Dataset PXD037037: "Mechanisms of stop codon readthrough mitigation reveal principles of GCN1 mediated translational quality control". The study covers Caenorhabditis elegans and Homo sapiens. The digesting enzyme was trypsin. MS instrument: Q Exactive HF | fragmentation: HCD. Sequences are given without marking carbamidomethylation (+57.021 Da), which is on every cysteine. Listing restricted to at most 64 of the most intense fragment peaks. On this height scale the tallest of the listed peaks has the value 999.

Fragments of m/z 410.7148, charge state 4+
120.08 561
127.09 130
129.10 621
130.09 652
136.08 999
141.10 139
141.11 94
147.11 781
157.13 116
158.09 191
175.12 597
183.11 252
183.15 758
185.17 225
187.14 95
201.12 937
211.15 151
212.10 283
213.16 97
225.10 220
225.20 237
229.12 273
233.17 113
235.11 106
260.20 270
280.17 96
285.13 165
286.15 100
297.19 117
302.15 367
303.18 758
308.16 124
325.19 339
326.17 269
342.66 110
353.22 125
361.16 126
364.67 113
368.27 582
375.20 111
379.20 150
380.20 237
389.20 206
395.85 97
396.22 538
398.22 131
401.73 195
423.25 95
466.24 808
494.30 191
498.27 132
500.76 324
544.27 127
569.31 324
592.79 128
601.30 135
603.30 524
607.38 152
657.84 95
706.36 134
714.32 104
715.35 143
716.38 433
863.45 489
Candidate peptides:
1. PIDLNSHFIHYGAR | 99%
Modified residues: none | Formula: C75H110N22O20 | Precursor error: +2.1 ppm | Intensity explained: 55% | Bond coverage: 11 of 13 | Protein match: Alpha-mannosidase (aman-2, Q2PJ74) | Position in protein: 783-796 | Species: Caenorhabditis elegans | Residues whose order the peaks leave open: P1-I2, G12-A13
Marked peaks:
120.08 561 imm. F
127.09 130 ?
129.10 621 ?
130.09 652 ?
136.08 999 imm. Y
141.10 139 ?
141.11 94 ?
147.11 781 ?
157.13 116 ?
158.09 191 y1-NH3+
175.12 597 y1+
183.11 252 ?
183.15 758 a2+
185.17 225 ?
187.14 95 ?
201.12 937 int. ID-CO
211.15 151 b2+
212.10 283 ?
213.16 97 ?
225.10 220 int. SH
225.20 237 ?
229.12 273 int. ID
233.17 113 ?
235.11 106 ?
260.20 270 ?
280.17 96 ?
285.13 165 int. HF
286.15 100 y3-NH3+
297.19 117 ?
302.15 367 y5++
303.18 758 y3+
308.16 124 b3-H2O+
325.19 339 ?
326.17 269 b3+
342.66 110 ?
353.22 125 ?
361.16 126 ?
364.67 113 ?
368.27 582 ?
375.20 111 ?
379.20 150 ?
380.20 237 ?
389.20 206 b7++
395.85 97 ?
396.22 538 ?
398.22 131 int. HFI
401.73 195 ?
423.25 95 ?
466.24 808 y4+
494.30 191 ?
498.27 132 ?
500.76 324 y8++
544.27 127 y9++
569.31 324 ?
592.79 128 y10-NH3++
601.30 135 y10++
603.30 524 y5+
607.38 152 ?
657.84 95 y11++
706.36 134 ?
714.32 104 ?
715.35 143 y12++
716.38 433 y6+
863.45 489 y7+